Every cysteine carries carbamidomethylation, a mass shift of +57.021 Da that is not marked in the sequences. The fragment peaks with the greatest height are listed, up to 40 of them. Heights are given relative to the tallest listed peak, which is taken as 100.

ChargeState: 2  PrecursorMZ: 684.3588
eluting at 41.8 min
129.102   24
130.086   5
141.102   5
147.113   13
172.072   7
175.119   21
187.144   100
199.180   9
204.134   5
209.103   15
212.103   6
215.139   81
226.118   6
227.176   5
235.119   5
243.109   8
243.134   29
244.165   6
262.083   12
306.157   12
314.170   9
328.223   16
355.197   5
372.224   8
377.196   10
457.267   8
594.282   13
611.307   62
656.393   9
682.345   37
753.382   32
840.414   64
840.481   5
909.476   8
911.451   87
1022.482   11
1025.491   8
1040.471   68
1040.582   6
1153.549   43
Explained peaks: y1 = 175.119, y2 = 306.157, y3 = 377.196, y5 = 611.307, y6 = 682.345, y7 = 753.382, y8 = 840.414, y9 = 911.451, b2 = 215.139, b3 = 328.223, b4 = 457.267, y5-NH3 = 594.282, y10-H2O = 1022.482, a2 = 187.144, int. LL-CO = 199.180, int. HA = 209.103, int. LL = 227.176, int. PH = 235.119, int. LE = 243.134, int. LEA = 314.170
Putative peptide: TLLEASAAPHAMR - very strong, 99%
Mods: none
Chemical formula: C58H98N18O18S
Theoretical neutral mass: 1366.7027 Da
Error: +0.2 ppm
Explained intensity: 71%
Observed mass: 1366.703 Da
Order taken from the database: T1-L2, P9-H10

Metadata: The sample was prepared from Homo sapiens. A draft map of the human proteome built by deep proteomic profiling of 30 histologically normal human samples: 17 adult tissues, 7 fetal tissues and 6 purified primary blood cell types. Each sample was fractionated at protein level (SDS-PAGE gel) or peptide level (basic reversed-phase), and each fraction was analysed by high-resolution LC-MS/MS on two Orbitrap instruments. Conditions of this sample: clinical group: histologically normal; time: fetal; material: liver; extract: basic reversed-phase peptide fractionation; method: basic reversed-phase fractionation, LTQ Orbitrap Elite; fraction: 05. Fragmentation technique: HCD.